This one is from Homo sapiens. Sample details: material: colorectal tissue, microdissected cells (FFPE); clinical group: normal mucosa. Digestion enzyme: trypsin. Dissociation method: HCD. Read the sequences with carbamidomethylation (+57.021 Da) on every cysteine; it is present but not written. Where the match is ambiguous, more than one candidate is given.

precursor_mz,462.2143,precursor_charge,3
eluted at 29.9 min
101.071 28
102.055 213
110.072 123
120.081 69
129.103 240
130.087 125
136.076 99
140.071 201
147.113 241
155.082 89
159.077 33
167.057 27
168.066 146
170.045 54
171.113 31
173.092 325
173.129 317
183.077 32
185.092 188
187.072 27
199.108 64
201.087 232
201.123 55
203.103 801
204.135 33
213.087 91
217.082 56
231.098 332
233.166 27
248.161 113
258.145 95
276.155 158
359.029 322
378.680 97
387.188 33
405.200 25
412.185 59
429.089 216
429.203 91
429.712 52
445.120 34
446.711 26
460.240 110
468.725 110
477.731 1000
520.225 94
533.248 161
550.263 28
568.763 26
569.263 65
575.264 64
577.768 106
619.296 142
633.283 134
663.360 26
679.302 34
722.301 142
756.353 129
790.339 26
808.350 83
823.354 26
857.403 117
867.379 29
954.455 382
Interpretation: TEAEPTHVN[+0.9840]EEK 99%
Formula: C57H89N15O25
Monoisotopic mass: 1383.6154 Da
Precursor mass error: +4.1 ppm
Species: Homo sapiens
Precursor neutral mass: 1383.621 Da
Fragment annotation: 102.055 -> imm. E | 110.072 -> imm. H | 129.103 -> y(1)-H2O | 130.087 -> y(1)-NH3 | 147.113 -> y(1) | 171.113 -> int PT-CO | 173.092 -> int EA-CO | 183.077 -> int EA-H2O | 199.108 -> int PT | 201.087 -> int EA | 203.103 -> y(3)^2 | 213.087 -> b(2)-H2O | 231.098 -> b(2) | 258.145 -> y(2)-H2O | 276.155 -> y(2) | 378.680 -> y(6)^2 | 387.188 -> y(3)-H2O | 405.200 -> y(3) | 429.203 -> y(7)^2 | 468.725 -> y(8)-H2O^2 | 477.731 -> y(8)^2 | 520.225 -> y(4) | 533.248 -> y(9)-H2O^2 | 550.263 -> int PTHVN[+0.9840] | 568.763 -> y(10)-H2O^2 | 569.263 -> y(10)-NH3^2 | 577.768 -> y(10)^2 | 619.296 -> y(5) | 633.283 -> y(11)-H2O^2 | 679.302 -> int PTHVN[+0.9840]E | 756.353 -> y(6) | 857.403 -> y(7) | 954.455 -> y(8)